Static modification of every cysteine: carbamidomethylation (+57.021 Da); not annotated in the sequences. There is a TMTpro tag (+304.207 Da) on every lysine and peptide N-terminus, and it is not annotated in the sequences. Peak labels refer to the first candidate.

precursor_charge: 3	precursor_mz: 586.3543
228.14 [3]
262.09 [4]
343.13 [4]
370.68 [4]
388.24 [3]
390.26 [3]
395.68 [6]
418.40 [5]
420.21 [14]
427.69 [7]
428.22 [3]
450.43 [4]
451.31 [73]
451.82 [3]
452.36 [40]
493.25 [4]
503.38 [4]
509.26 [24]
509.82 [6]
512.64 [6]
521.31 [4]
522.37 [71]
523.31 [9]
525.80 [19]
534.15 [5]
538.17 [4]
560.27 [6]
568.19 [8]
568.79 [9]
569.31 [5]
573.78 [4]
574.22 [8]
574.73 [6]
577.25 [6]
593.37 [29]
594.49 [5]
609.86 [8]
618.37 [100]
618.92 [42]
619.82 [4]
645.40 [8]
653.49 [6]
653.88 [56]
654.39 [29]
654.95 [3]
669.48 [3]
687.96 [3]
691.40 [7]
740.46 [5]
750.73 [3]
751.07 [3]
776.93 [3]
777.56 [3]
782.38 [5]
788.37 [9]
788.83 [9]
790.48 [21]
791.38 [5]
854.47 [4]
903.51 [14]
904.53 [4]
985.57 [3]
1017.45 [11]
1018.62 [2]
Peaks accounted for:
- y1+ +K, 451.31
- y2+ +A, 522.37
- y3+ +A, 593.37
- y4+ +F, 740.46
- y5+ +N, 854.47
- b1+ +L, 418.40
- b4+ +SAD, 691.40
- b5+ +V, 790.48
- b6+ +I, 903.51
- b7+ +N, 1017.45
- b7++, 509.26
- b9++ +FA, 618.37
- b10++ +A, 653.88
- a1+, 390.26
- y2+ M+1, 523.31
- y3+ M+1, 594.49
- b5+ M+1, 791.38
- b6+ M+1, 904.53
- b7+ M+1, 1018.62
Possible sequences:
1) LSADVINFAAK (0.99)
PTMs: only the fixed ones
Formula: C68[13C]14H135N15[15N]4O22
Calculated monoisotopic mass: 1756.0380 Da
Explained intensity: 57%
Cleavages seen: 8 of 10
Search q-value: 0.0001
Organism: Streptomyces formicae
Precursor neutral mass: 1756.041 Da
Order not shown by the fragments: S2-D4

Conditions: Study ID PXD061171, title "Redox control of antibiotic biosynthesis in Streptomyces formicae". The sample material stems from Streptomyces formicae. The sample: material: whole-cell biomass; medium: SFM agar; time: 5 days growth. Peptides were generated by digestion with trypsin. The instrument was Orbitrap Eclipse, and the fragmentation method was CID. Fragments were measured at unit resolution, so match them within 0.5 m/z.